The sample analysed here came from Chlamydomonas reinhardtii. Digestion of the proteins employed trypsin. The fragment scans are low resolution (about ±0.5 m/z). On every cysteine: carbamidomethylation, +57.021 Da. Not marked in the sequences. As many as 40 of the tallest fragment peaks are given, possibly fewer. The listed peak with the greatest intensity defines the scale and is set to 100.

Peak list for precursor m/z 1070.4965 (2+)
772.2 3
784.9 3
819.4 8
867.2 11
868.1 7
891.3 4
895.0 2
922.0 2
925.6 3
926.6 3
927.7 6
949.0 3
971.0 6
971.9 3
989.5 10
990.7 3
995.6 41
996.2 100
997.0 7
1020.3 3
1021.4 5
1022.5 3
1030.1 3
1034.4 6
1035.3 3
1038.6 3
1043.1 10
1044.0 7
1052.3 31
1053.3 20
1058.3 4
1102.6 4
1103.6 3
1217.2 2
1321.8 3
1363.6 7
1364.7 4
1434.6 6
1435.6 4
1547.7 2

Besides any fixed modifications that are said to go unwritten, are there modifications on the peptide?
Yes (oxidation on M9).

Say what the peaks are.
819.4 (y_8) | 989.5 (y_10) | 1102.6 (y_11) | 1363.6 (y_13) | 1434.6 (y_14) | 1547.7 (y_15) | 867.2 (y_17²⁺) | 949.0 (y_18²⁺) | 891.3 (b_8) | 1435.6 (b_14) | 1020.3 (b_9-H2O) | 1021.4 (b_9-NH3) | 1022.5 (b_9-NH3 isotope) | 1103.6 (y_11 isotope) | 1364.7 (y_13 isotope)

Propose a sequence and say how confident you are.
1) QDYADLANM(ox)LGLGGNTVDEK - 99%

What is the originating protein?
alcohol dehydrogenase (adhE, Q1RS84), residues 847 to 866 (shared; other genes: 1).

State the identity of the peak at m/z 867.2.
mz=867.2; ion=y_17²⁺; description=the last 17 residues (ADLANMLGLGGNTVDEK), charge 2+

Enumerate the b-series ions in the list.
b8 and b14.

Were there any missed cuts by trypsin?
None present.